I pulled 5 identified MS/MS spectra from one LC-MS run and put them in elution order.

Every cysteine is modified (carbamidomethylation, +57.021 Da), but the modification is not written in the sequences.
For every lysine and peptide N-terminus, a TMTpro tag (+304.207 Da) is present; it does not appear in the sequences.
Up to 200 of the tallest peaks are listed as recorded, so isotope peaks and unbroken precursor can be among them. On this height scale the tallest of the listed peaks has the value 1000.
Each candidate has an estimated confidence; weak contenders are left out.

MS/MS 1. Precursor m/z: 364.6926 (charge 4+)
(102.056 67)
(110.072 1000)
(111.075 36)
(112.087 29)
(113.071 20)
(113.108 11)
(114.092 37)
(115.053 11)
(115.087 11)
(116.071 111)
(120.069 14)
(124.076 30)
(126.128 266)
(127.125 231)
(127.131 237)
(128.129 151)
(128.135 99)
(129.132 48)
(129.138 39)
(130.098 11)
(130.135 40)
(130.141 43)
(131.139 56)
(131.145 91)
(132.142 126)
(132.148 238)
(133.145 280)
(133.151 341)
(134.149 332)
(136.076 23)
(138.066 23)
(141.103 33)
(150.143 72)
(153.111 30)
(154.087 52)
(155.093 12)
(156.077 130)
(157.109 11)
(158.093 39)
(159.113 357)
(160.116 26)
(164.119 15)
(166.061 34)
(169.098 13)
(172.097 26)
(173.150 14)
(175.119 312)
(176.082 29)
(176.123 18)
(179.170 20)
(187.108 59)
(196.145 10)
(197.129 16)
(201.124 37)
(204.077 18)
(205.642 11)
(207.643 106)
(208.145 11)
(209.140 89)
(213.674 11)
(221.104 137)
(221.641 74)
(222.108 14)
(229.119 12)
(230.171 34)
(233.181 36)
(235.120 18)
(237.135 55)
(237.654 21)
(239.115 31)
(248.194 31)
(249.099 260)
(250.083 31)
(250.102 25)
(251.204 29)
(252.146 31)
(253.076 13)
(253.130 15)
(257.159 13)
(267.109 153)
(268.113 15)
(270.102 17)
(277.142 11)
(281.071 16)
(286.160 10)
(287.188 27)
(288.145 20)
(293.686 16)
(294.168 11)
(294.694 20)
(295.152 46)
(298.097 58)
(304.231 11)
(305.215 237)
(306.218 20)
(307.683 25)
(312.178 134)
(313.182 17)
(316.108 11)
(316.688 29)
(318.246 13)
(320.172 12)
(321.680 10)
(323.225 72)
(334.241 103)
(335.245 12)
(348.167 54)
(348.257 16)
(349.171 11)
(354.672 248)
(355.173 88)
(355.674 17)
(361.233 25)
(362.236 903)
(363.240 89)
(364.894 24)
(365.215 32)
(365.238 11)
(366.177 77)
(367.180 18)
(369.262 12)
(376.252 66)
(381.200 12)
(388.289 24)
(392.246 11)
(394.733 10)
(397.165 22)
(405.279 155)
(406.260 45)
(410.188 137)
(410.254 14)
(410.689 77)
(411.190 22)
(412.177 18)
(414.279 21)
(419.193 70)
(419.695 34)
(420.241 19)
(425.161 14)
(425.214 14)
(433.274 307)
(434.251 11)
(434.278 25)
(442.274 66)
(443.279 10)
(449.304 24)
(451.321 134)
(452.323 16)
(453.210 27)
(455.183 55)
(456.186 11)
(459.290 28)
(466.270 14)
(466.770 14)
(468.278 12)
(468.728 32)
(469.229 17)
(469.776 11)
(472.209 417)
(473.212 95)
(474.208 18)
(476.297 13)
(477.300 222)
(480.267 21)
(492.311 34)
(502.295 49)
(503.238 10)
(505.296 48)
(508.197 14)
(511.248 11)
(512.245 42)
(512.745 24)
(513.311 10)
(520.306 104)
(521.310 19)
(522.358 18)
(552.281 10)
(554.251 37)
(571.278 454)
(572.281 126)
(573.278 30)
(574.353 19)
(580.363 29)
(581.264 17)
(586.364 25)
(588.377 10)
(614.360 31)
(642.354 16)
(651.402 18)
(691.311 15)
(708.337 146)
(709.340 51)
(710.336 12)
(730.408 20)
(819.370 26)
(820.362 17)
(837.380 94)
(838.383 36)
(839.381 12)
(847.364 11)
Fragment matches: {"102.056": "imm. E", "110.072": "imm. H", "111.075": "imm. H M+1", "112.087": "imm. R-NH3", "126.128": "reporter", "127.125": "reporter", "127.131": "reporter", "128.129": "reporter", "128.135": "reporter", "129.132": "reporter", "129.138": "reporter", "130.135": "reporter", "130.141": "reporter", "131.139": "reporter", "131.145": "reporter", "132.142": "reporter", "132.148": "reporter", "133.145": "reporter", "133.151": "reporter", "134.149": "reporter", "157.109": "y(1)-H2O", "158.093": "y(1)-NH3", "159.113": "internal SV-CO", "160.116": "internal SV-CO M+1", "169.098": "internal SV-H2O", "175.119": "y(1)", "176.123": "y(1) M+1", "187.108": "internal SV", "201.124": "internal VE-CO", "209.140": "internal HV-CO", "229.119": "internal VE", "237.135": "internal HV", "239.115": "internal EH-CO", "249.099": "internal EH-H2O", "250.102": "internal EH-H2O M+1", "267.109": "internal EH", "268.113": "internal EH M+1", "270.102": "internal CH-CO", "294.168": "y(2)-H2O", "295.152": "y(2)-NH3", "298.097": "internal CH", "305.215": "cleaved tag", "306.218": "cleaved tag M+1", "312.178": "y(2)", "313.182": "y(2) M+1", "334.241": "a(1)", "335.245": "a(1) M+1", "348.167": "internal VEH-H2O", "349.171": "internal VEH-H2O M+1", "354.672": "y(5)^2", "355.173": "y(5)^2 M+1", "355.674": "y(5)^2 M+2", "362.236": "b(1)", "363.240": "b(1) M+1", "366.177": "internal VEH", "367.180": "internal VEH M+1", "397.165": "internal HVC", "405.279": "a(2)", "410.188": "y(6)-H2O^2", "410.689": "y(6)-H2O^2 M+1", "411.190": "y(6)-H2O^2 M+2", "419.193": "y(6)^2", "419.695": "y(6)^2 M+1", "433.274": "b(2)", "434.278": "b(2) M+1", "453.210": "internal SVEH", "455.183": "y(3)-NH3", "456.186": "y(3)-NH3 M+1", "468.728": "y(7)^2", "469.229": "y(7)^2 M+1", "472.209": "y(3)", "473.212": "y(3) M+1", "492.311": "a(3)", "502.295": "b(3)-H2O", "503.238": "y(8)-H2O^2", "512.245": "y(8)^2", "512.745": "y(8)^2 M+1", "520.306": "b(3)", "521.310": "b(3) M+1", "554.251": "y(4)-NH3", "571.278": "y(4)", "572.281": "y(4) M+1", "691.311": "y(5)-NH3", "708.337": "y(5)", "709.340": "y(5) M+1", "710.336": "y(5) M+2", "730.408": "b(5)-H2O", "819.370": "y(6)-H2O", "837.380": "y(6)", "838.383": "y(6) M+1", "839.381": "y(6) M+2"}
Putative IDs:
* GASVEHVCHR	0.99
Mods: only the fixed ones
Bond coverage: 9 of 9

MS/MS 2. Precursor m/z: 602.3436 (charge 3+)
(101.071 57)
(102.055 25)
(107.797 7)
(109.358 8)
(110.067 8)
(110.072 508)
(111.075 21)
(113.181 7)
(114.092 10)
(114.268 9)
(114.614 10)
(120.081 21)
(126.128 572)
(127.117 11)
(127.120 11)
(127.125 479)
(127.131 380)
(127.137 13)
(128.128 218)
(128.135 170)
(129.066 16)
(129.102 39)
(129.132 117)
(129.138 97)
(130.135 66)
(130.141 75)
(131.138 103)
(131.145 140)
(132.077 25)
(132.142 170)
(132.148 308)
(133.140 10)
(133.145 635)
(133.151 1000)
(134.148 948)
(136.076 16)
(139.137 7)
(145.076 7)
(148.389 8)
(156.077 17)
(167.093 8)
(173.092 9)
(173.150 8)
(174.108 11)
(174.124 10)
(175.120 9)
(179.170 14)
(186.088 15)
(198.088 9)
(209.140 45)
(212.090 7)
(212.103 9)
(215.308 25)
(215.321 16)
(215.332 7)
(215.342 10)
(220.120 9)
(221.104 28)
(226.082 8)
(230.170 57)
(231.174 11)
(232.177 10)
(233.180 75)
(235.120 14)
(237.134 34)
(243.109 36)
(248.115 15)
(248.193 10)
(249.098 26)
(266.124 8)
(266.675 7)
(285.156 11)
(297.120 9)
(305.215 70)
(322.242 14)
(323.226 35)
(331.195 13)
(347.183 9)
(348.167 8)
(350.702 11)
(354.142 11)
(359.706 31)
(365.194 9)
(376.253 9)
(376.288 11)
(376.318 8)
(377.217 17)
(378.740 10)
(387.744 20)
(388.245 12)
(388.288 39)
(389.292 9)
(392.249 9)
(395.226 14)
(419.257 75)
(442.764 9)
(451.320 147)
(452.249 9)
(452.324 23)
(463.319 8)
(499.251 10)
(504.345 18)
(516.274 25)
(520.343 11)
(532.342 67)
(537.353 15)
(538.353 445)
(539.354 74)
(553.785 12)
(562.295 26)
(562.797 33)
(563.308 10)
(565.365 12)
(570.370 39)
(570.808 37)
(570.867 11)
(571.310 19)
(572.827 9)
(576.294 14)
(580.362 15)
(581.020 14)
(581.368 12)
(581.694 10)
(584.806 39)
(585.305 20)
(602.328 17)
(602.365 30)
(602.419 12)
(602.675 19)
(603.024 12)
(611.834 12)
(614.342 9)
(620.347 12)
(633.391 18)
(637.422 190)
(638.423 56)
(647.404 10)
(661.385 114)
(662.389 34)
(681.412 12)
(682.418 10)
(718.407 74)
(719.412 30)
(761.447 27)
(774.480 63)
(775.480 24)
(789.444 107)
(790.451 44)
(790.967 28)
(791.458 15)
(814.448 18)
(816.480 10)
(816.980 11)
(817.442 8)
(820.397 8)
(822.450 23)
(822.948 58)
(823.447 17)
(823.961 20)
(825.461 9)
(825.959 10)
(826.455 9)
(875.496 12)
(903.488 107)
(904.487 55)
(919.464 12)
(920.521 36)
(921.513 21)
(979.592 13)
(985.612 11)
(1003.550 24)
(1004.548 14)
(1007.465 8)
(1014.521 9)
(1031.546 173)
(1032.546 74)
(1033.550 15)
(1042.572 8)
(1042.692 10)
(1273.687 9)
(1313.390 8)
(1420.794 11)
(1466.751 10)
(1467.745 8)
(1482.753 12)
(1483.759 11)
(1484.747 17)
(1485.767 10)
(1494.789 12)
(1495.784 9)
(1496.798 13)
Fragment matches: {"101.071": "imm. Q", "102.055": "imm. E", "110.072": "imm. H", "111.075": "imm. H M+1", "126.128": "reporter", "127.120": "reporter", "127.125": "reporter", "127.131": "reporter", "127.137": "reporter", "128.128": "reporter", "128.135": "reporter", "129.066": "internal GA", "129.132": "reporter", "129.138": "reporter", "130.135": "reporter", "130.141": "reporter", "131.138": "reporter", "131.145": "reporter", "132.142": "reporter", "132.148": "reporter", "133.140": "reporter", "133.145": "reporter", "133.151": "reporter", "134.148": "reporter", "186.088": "internal AN", "209.140": "internal HV-CO", "237.134": "internal HV", "243.109": "internal NQ", "266.124": "internal QH", "305.215": "cleaved tag", "365.194": "internal QHV", "378.740": "y(4)-H2O^2", "387.744": "y(4)^2", "388.245": "y(4)^2 M+1", "419.257": "b(1)", "442.764": "y(5)-H2O^2", "451.320": "y(1)", "452.324": "y(1) M+1", "504.345": "a(2)", "520.343": "y(2)-H2O", "532.342": "b(2)", "538.353": "y(2)", "539.354": "y(2) M+1", "572.827": "y(8)^2", "576.294": "b(8)-NH3^2", "584.806": "b(8)^2", "585.305": "b(8)^2 M+1", "633.391": "a(3)", "637.422": "y(3)", "638.423": "y(3) M+1", "661.385": "b(3)", "662.389": "b(3) M+1", "718.407": "b(4)", "719.412": "b(4) M+1", "761.447": "a(5)", "774.480": "y(4)", "775.480": "y(4) M+1", "789.444": "b(5)", "790.451": "b(5) M+1", "791.458": "b(5) M+2", "875.496": "a(6)", "903.488": "b(6)", "904.487": "b(6) M+1", "1003.550": "a(7)", "1004.548": "a(7) M+1", "1014.521": "b(7)-NH3", "1031.546": "b(7)", "1032.546": "b(7) M+1", "1033.550": "b(7) M+2", "1273.687": "y(9)"}
Putative IDs:
* NLEGANQHVSK	0.99
Mods: only the fixed ones
Bond coverage: 10 of 10

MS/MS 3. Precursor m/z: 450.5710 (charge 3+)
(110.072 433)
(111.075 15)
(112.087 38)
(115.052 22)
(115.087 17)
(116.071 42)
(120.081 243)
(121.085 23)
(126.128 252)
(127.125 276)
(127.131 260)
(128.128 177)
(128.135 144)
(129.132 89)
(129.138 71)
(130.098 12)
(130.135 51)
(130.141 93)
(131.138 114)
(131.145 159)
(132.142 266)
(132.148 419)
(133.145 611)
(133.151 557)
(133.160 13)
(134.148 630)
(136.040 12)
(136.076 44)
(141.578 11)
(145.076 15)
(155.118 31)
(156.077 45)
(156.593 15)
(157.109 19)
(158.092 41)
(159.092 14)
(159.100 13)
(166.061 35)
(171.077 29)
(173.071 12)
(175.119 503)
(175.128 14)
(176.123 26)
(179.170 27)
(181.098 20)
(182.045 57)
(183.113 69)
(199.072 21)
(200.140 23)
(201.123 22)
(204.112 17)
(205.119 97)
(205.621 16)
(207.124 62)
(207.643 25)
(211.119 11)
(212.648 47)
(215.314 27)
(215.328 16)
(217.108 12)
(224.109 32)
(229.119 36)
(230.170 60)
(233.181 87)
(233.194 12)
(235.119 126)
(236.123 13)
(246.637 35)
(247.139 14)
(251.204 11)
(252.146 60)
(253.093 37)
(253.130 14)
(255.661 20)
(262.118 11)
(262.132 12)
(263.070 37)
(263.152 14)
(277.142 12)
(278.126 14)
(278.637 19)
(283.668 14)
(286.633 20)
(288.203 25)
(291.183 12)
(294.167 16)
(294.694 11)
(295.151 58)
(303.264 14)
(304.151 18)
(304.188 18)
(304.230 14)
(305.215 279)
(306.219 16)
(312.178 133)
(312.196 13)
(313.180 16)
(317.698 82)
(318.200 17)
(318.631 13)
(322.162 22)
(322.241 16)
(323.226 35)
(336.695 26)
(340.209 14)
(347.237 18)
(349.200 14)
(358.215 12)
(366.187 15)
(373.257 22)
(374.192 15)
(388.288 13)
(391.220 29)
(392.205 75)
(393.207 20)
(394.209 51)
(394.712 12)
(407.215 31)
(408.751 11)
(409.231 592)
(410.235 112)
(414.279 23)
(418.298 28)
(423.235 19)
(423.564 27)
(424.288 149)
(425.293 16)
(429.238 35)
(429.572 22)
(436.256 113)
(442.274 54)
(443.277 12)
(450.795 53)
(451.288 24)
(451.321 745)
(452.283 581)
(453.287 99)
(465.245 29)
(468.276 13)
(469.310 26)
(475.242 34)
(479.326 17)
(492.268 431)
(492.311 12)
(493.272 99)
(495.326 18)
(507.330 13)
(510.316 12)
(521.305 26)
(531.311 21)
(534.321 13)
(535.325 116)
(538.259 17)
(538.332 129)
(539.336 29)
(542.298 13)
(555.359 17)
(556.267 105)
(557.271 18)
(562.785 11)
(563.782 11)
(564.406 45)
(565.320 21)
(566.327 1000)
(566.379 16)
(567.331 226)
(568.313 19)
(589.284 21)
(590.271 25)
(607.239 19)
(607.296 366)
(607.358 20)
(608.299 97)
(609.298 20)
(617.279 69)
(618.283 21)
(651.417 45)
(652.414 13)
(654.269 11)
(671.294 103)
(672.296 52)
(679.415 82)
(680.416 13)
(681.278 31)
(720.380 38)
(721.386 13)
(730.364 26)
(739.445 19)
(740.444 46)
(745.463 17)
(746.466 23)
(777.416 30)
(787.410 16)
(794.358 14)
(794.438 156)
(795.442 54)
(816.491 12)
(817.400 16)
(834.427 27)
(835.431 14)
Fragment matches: {"110.072": "imm. H", "111.075": "imm. H M+1", "112.087": "imm. R-NH3", "120.081": "imm. F", "121.085": "imm. F M+1", "126.128": "reporter", "127.125": "reporter", "127.131": "reporter", "128.128": "reporter", "128.135": "reporter", "129.132": "reporter", "129.138": "reporter", "130.135": "reporter", "130.141": "reporter", "131.138": "reporter", "131.145": "reporter", "132.142": "reporter", "132.148": "reporter", "133.145": "reporter", "133.151": "reporter", "134.148": "reporter", "156.593": "y(2)^2", "157.109": "y(1)-H2O", "158.092": "y(1)-NH3", "175.119": "y(1)", "176.123": "y(1) M+1", "201.123": "internal ID-CO", "205.119": "y(3)^2", "205.621": "y(3)^2 M+1", "207.124": "internal PH-CO", "229.119": "internal ID", "235.119": "internal PH", "236.123": "internal PH M+1", "246.637": "y(4)-CH4SO^2", "247.139": "y(4)-CH4SO^2 M+1", "262.132": "y(6)^3", "263.070": "internal DM[+15.9949]", "278.637": "y(4)^2", "294.167": "y(2)-H2O", "295.151": "y(2)-NH3", "305.215": "cleaved tag", "306.219": "cleaved tag M+1", "312.178": "y(2)", "313.180": "y(2) M+1", "391.220": "y(3)-H2O", "392.205": "y(3)-NH3", "393.207": "y(3)-NH3 M+1", "409.231": "y(3)", "410.235": "y(3) M+1", "424.288": "a(1)", "425.293": "a(1) M+1", "429.238": "parent-CH4SO^3", "429.572": "parent-CH4SO^3 M+1", "452.283": "b(1)", "453.287": "b(1) M+1", "492.268": "y(4)-CH4SO", "493.272": "y(4)-CH4SO M+1", "538.259": "y(4)-H2O", "538.332": "a(2)", "539.336": "a(2) M+1", "556.267": "y(4)", "557.271": "y(4) M+1", "566.327": "b(2)", "567.331": "b(2) M+1", "607.296": "y(5)-CH4SO", "608.299": "y(5)-CH4SO M+1", "609.298": "y(5)-CH4SO M+2", "651.417": "a(3)", "652.414": "a(3) M+1", "654.269": "y(5)-NH3", "671.294": "y(5)", "672.296": "y(5) M+1", "679.415": "b(3)", "680.416": "b(3) M+1", "720.380": "y(6)-CH4SO", "721.386": "y(6)-CH4SO M+1", "777.416": "b(4)-NH3", "794.438": "b(4)", "795.442": "b(4) M+1", "834.427": "y(7)-CH4SO", "835.431": "y(7)-CH4SO M+1"}
Putative IDs:
* FNIDM[+15.9949]PHR	0.99
Mods: oxidation on M5
Bond coverage: 7 of 7

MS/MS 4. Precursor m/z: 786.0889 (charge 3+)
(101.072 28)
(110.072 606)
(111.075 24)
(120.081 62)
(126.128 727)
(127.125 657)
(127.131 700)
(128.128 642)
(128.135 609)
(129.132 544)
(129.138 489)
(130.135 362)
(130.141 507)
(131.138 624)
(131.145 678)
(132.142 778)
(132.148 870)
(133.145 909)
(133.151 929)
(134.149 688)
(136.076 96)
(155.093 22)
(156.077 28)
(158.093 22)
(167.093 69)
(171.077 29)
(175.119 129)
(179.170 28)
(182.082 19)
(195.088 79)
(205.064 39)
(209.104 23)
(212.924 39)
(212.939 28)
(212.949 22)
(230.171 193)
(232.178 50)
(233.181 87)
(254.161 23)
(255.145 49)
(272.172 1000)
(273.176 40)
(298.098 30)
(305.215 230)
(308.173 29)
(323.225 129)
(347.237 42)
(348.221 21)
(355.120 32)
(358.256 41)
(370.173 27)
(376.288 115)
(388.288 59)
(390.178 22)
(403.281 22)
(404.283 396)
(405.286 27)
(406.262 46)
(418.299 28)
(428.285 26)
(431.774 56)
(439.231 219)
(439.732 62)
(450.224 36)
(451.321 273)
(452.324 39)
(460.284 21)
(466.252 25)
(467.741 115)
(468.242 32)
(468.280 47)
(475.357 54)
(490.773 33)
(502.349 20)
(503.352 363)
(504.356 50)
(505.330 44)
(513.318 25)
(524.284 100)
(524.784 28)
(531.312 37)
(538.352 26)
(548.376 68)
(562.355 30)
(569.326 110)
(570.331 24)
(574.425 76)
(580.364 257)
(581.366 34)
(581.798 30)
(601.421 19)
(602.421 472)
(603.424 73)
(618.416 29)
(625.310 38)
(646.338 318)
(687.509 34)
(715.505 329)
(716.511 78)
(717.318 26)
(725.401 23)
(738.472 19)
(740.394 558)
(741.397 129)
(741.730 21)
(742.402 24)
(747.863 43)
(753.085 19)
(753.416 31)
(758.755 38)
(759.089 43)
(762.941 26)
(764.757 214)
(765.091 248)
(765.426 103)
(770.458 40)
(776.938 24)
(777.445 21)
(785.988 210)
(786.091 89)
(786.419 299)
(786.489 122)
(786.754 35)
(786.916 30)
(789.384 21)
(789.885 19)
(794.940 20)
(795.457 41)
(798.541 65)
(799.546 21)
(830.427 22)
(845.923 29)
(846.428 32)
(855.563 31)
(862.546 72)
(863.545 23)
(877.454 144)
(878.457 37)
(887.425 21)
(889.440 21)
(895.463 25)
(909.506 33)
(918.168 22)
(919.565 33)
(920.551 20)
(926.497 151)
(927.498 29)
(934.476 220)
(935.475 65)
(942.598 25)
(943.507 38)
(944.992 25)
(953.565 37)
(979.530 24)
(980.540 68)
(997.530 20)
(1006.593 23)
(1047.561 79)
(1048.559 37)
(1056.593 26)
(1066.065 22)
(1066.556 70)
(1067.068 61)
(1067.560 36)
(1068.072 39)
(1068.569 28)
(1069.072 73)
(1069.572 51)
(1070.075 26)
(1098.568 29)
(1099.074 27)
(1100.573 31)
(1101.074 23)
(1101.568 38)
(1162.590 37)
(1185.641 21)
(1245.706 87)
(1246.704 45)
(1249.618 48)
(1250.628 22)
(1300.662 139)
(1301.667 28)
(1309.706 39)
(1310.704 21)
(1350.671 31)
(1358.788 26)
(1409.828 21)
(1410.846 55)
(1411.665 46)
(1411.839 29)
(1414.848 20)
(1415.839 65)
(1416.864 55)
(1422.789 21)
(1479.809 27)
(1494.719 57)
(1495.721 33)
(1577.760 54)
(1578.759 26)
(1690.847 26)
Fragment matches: {"110.072": "imm. H", "111.075": "imm. H M+1", "126.128": "reporter", "127.125": "reporter", "127.131": "reporter", "128.128": "reporter", "128.135": "reporter", "129.132": "reporter", "129.138": "reporter", "130.135": "reporter", "130.141": "reporter", "131.138": "reporter", "131.145": "reporter", "132.142": "reporter", "132.148": "reporter", "133.145": "reporter", "133.151": "reporter", "134.149": "reporter", "167.093": "internal GH-CO", "195.088": "internal GH", "205.064": "internal M[+15.9949]G", "298.098": "internal HC", "305.215": "cleaved tag", "308.173": "internal LGH", "355.120": "internal GHC", "376.288": "a(1)", "404.283": "b(1)", "405.286": "b(1) M+1", "439.231": "y(4)^2", "439.732": "y(4)^2 M+1", "451.321": "y(1)", "452.324": "y(1) M+1", "467.741": "y(5)^2", "468.242": "y(5)^2 M+1", "475.357": "a(2)", "503.352": "b(2)", "504.356": "b(2) M+1", "524.284": "y(6)^2", "524.784": "y(6)^2 M+1", "562.355": "y(2)-H2O", "574.425": "a(3)", "580.364": "y(2)", "581.366": "y(2) M+1", "581.798": "y(7)^2", "602.421": "b(3)", "603.424": "b(3) M+1", "625.310": "y(8)^2", "687.509": "a(4)", "715.505": "b(4)", "716.511": "b(4) M+1", "740.394": "y(3)", "741.397": "y(3) M+1", "742.402": "y(3) M+2", "747.863": "y(11)^2", "764.757": "parent-CH4SO^3", "765.091": "parent-CH4SO^3 M+1", "765.426": "parent-CH4SO^3 M+2", "786.091": "parent^3", "798.541": "b(5)-CH4SO", "799.546": "b(5)-CH4SO M+1", "855.563": "b(6)-CH4SO", "862.546": "b(5)", "863.545": "b(5) M+1", "877.454": "y(4)", "878.457": "y(4) M+1", "919.565": "b(6)", "934.476": "y(5)", "935.475": "y(5) M+1", "942.598": "b(7)-CH4SO", "1006.593": "b(7)", "1047.561": "y(6)", "1048.559": "y(6) M+1", "1162.590": "y(7)", "1245.706": "b(10)-CH4SO", "1246.704": "b(10)-CH4SO M+1", "1249.618": "y(8)", "1250.628": "y(8) M+1", "1309.706": "b(10)", "1310.704": "b(10) M+1", "1350.671": "y(9)", "1358.788": "b(11)-CH4SO", "1422.789": "b(11)", "1479.809": "b(12)", "1494.719": "y(11)", "1495.721": "y(11) M+1", "1577.760": "y(12)-CH4SO", "1578.759": "y(12)-CH4SO M+1", "1690.847": "y(13)-CH4SO"}
Putative IDs:
* VVVLM[+15.9949]GSTSDLGHCEK	0.99
Mods: oxidation on M5
Bond coverage: 15 of 15

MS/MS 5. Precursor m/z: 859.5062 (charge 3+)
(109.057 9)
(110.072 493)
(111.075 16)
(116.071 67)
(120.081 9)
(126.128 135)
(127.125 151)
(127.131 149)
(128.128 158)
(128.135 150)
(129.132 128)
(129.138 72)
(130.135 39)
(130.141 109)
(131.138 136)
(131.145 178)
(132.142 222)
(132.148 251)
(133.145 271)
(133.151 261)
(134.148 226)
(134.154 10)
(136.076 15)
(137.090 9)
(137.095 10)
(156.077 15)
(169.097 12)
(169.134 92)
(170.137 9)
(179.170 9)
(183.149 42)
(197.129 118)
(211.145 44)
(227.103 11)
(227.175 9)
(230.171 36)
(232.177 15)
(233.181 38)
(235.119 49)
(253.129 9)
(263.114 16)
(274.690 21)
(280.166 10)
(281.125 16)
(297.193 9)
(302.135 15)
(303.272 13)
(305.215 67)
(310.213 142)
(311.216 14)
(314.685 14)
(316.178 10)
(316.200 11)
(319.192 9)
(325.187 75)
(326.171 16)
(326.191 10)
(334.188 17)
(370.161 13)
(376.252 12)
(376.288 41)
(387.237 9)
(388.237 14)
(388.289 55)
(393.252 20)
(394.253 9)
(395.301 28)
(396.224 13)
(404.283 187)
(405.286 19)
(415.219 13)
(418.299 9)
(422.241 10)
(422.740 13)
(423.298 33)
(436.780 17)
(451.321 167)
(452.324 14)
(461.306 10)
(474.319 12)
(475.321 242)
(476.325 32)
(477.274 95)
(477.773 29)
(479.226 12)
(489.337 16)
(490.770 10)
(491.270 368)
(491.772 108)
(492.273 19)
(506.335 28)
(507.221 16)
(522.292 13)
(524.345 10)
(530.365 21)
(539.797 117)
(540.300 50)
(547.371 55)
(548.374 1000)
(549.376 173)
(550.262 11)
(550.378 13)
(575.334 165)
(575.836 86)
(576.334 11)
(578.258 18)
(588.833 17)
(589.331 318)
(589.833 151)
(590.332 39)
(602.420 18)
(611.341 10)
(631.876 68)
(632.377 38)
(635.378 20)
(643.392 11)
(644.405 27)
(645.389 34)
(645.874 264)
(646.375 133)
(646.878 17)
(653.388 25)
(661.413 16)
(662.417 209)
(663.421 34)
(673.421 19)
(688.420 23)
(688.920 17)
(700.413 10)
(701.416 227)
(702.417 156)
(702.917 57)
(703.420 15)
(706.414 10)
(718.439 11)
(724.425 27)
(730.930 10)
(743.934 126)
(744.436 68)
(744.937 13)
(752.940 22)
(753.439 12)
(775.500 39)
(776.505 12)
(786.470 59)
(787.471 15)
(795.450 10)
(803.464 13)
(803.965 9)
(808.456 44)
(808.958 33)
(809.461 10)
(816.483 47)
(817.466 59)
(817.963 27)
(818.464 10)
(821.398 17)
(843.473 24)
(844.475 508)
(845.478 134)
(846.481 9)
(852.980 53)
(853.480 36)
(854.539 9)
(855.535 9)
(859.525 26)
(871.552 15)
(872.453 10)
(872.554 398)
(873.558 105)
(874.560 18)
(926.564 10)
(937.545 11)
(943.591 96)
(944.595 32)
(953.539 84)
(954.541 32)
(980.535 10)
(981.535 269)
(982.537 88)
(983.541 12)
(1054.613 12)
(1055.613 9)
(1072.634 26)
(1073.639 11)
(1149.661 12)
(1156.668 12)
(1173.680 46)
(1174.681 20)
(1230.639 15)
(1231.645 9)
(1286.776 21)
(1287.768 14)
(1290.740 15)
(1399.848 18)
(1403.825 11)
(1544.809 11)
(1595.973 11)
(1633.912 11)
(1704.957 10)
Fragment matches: {"110.072": "imm. H", "111.075": "imm. H M+1", "126.128": "reporter", "127.125": "reporter", "127.131": "reporter", "128.128": "reporter", "128.135": "reporter", "129.132": "reporter", "129.138": "reporter", "130.135": "reporter", "130.141": "reporter", "131.138": "reporter", "131.145": "reporter", "132.142": "reporter", "132.148": "reporter", "133.145": "reporter", "133.151": "reporter", "134.148": "reporter", "134.154": "reporter", "169.097": "internal AP", "183.149": "internal PI-CO", "211.145": "internal PI", "227.103": "internal PE", "227.175": "internal IL", "235.119": "internal HP", "274.690": "y(2)^2", "302.135": "internal TEA", "305.215": "cleaved tag", "325.187": "internal PLN", "326.191": "internal PLN M+1", "376.288": "a(1)", "396.224": "internal APLN", "404.283": "b(1)", "405.286": "b(1) M+1", "415.219": "internal LTEA", "422.241": "internal PLNP", "436.780": "y(5)^2", "451.321": "y(1)", "452.324": "y(1) M+1", "475.321": "b(2)", "476.325": "b(2) M+1", "530.365": "y(2)-H2O", "548.374": "y(2)", "549.376": "y(2) M+1", "550.378": "y(2) M+2", "589.331": "b(8)^2", "589.833": "b(8)^2 M+1", "590.332": "b(8)^2 M+2", "635.378": "y(9)-NH3^2", "644.405": "y(3)-H2O", "645.389": "y(3)-NH3", "645.874": "b(9)^2", "646.375": "b(9)^2 M+1", "646.878": "b(9)^2 M+2", "662.417": "y(3)", "663.421": "y(3) M+1", "673.421": "a(4)", "701.416": "b(4)", "702.417": "b(4) M+1", "703.420": "b(4) M+2", "743.934": "b(11)-H2O^2", "744.436": "b(11)-H2O^2 M+1", "744.937": "b(11)-H2O^2 M+2", "752.940": "b(11)^2", "753.439": "b(11)^2 M+1", "775.500": "y(4)", "776.505": "y(4) M+1", "808.456": "b(12)-H2O^2", "808.958": "b(12)-H2O^2 M+1", "809.461": "b(12)-H2O^2 M+2", "817.466": "b(12)^2", "817.963": "b(12)^2 M+1", "818.464": "b(12)^2 M+2", "852.980": "b(13)^2", "853.480": "b(13)^2 M+1", "872.554": "y(5)", "873.558": "y(5) M+1", "874.560": "y(5) M+2", "926.564": "y(6)-NH3", "943.591": "y(6)", "944.595": "y(6) M+1", "1072.634": "y(7)", "1073.639": "y(7) M+1", "1173.680": "y(8)", "1174.681": "y(8) M+1", "1286.776": "y(9)", "1290.740": "b(9)", "1399.848": "y(10)", "1403.825": "b(10)", "1633.912": "b(12)", "1704.957": "b(13)"}
Putative IDs:
* VAPEEHPILLTEAPLNPK	0.99
Mods: only the fixed ones
Bond coverage: 13 of 17

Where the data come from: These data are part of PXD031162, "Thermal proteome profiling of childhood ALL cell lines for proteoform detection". This sample is of Homo sapiens origin. The sample: material: cells; health: childhood B cell precursor acute lymphoblastic leukemia; extract: soluble protein after heat treatment; fraction: 55. Proteolysis was carried out with trypsin. Fragmentation was carried out by HCD, with Q Exactive HF as the instrument.